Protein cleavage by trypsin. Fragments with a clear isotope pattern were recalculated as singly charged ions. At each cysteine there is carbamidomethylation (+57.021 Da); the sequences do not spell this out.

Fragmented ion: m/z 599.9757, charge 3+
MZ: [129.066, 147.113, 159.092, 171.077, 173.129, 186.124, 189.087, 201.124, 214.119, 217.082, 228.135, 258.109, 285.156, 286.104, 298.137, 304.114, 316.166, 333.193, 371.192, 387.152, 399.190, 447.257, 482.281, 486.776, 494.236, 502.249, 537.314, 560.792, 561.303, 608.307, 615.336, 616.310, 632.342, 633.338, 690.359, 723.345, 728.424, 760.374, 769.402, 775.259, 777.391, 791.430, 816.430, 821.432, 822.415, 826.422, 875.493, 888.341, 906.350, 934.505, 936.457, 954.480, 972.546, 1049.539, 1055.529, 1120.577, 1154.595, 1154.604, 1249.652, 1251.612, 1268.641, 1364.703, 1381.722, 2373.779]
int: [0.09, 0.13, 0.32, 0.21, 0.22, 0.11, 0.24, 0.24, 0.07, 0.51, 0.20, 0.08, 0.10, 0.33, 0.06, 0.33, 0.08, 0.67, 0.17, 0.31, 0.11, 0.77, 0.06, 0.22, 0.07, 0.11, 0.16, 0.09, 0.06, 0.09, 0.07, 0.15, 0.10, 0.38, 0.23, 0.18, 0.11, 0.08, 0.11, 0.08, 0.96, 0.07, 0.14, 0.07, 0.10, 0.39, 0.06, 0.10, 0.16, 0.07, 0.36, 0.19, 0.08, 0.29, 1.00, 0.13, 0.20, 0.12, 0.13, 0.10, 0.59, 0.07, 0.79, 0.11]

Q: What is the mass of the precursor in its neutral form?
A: 1796.905 Da, i.e. (m/z − 1.00728) × 3.

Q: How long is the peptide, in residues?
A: The peptide is 16 residues long.

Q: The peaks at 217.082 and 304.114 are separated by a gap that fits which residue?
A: The peaks are 87.032 apart, matching serine (S) with residue mass 87.032.

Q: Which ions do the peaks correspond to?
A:
y1 +K	147.113
y2 +W	333.193
y4 +ID	561.303
y5 +A	632.342
y6 +H	769.402
y7 +G	826.422
y8 +Q	954.480
y9 +T	1055.529
y10 +V	1154.595
y11 +N	1268.641
y12 +L	1381.722
y14++ +SI	791.430
b2 +TD	217.082
b3 +S	304.114
y2-NH3	316.166
y11-NH3	1251.612
y12-NH3	1364.703
b3-H2O	286.104
b4-H2O	399.190
a2	189.087
SI-CO internal	173.129
NV-CO internal	186.124
SI internal	201.124
NV internal	214.119
LN internal	228.135
imm. W	159.092

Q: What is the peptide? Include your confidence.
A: TDSILNVTQGHAIDWK
Posterior probability: 99%
Lower-ranked matches: nothing close

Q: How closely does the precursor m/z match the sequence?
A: A theoretical m/z of 599.9758 puts the error at -0.2 ppm.

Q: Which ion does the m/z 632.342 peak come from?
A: m/z 632.342 represents y5, namely the last 5 residues (AIDWK), charge 1+.